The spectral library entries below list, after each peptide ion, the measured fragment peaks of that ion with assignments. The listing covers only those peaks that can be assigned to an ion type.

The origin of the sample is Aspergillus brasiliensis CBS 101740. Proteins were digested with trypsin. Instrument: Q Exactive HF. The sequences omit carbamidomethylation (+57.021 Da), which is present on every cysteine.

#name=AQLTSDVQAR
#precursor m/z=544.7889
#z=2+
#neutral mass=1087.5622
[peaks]
[86.097, 0.437] L/I immonium, [175.118, 0.503] y1+, [183.076, 0.390] b2-NH3+, [200.103, 1.000] b2+, [473.283, 0.379] y4+
[675.341, 0.459] y6+, [776.387, 0.661] y7+, [889.469, 0.678] y8+
Estimated probability: 0.99